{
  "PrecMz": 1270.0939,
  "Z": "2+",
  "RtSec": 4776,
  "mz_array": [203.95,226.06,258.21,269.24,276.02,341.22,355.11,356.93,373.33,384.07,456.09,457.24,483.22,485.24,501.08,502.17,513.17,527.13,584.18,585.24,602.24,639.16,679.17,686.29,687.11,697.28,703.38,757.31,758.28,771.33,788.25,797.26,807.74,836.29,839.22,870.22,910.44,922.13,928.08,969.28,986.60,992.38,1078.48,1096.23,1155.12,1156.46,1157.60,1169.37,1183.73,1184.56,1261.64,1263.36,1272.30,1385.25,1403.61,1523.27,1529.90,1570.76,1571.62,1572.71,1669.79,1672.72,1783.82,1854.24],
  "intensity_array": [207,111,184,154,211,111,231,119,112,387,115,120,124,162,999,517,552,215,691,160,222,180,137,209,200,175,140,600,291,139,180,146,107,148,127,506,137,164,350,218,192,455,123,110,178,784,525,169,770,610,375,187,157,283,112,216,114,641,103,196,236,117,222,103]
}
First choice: [Acetyl]-MGPGGDEALVGEEVPRDWTPQEK, probability 0.99
Chemical formula: C109H167N29O39S
Monoisotopic mass: 2538.1697 Da
Share of listed intensity explained: 48%
Cleavages seen: 11 of 22
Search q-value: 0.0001
Stretches of unproven order: P3-D6, A8-L9, G11-V14, P15-D17, P20-Q21, E22-K23
Fragment assignments: y2 276.02, a4 356.93, y4-H2O 483.22, y4 501.08, y5-H2O 584.18, y5-H2O iso1 585.24, y5 602.24, b7 686.29, b8 or y12^2 757.31, y6-NH3 771.33, y6 788.25, b9 870.22, b10 969.28, y17^2 992.38, y21^2 1155.12, y9 1156.46, y9 iso1 1157.60, y22^2 1183.73, y13 1570.76, y13 iso1 1571.62, y14 1669.79

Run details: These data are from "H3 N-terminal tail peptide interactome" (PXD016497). The analysed material came from Xenopus laevis. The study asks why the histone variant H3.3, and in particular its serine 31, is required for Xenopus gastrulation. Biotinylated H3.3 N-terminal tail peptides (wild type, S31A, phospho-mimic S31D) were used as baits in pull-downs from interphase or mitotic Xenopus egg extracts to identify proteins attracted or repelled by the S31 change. The sample: material: egg extract; extract: biotinylated H3.3 N-terminal tail peptide pull-down, streptavidin beads. Peptides were generated by digestion with trypsin. Recorded with HCD fragmentation (instrument: Orbitrap Fusion). The fragment scans are low resolution (about ±0.5 m/z).